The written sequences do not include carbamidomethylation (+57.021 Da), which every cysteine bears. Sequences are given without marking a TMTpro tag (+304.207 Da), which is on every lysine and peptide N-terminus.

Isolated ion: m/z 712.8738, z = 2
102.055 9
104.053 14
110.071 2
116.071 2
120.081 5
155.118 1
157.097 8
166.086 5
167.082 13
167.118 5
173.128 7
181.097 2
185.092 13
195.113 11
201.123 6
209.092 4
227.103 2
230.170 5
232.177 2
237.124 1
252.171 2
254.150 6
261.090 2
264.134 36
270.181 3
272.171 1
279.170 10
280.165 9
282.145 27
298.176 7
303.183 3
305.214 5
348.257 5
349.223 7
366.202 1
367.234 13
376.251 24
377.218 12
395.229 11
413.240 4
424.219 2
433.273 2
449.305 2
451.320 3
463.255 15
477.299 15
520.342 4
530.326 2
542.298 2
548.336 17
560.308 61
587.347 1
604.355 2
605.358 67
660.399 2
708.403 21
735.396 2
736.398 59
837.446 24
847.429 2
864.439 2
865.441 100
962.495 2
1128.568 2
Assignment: ATAGMEPPSLF
How sure: 99%
Mods: only the fixed ones
Formula: C58[13C]7H102N12[15N]2O19S
Theoretical neutral mass: 1423.7342 Da
Cleavages seen: 10 of 10
Protein match: Nuclear pore complex protein Nup50 (Nup50, Q9JIH2)
Position in protein: 215-225
Organism: Mus musculus
Explained peaks: {"166.086": "y1", "279.170": "y2", "366.202": "y3", "463.255": "y4", "560.308": "y5", "376.251": "b1", "477.299": "b2", "548.336": "b3", "605.358": "b4", "736.398": "b5", "865.441": "b6", "962.495": "b7", "542.298": "y5-H2O", "530.326": "b3-H2O", "587.347": "b4-H2O", "847.429": "b6-H2O", "1128.568": "b9-H2O", "348.257": "a1", "449.305": "a2", "520.342": "a3", "708.403": "a5", "837.446": "a6", "157.097": "internal-PS-CO", "167.082": "internal-PS-H2O", "167.118": "internal-PP-CO", "173.128": "internal-SL-CO", "185.092": "internal-PS", "195.113": "internal-PP", "201.123": "internal-SL", "209.092": "internal-EP-H2O", "227.103": "internal-EP", "261.090": "internal-ME", "264.134": "internal-PPS-H2O", "280.165": "internal-PSL-H2O", "282.145": "internal-PPS", "298.176": "internal-PSL", "395.229": "internal-PPSL", "102.055": "immonium E", "104.053": "immonium M", "120.081": "immonium F", "305.214": "tag ion"}

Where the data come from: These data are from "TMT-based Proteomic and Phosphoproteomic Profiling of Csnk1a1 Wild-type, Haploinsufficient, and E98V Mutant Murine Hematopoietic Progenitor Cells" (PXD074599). The sample was sourced from Mus musculus. Enzyme: trypsin. Fragment spectra were generated by HCD and measured on Orbitrap Exploris 480.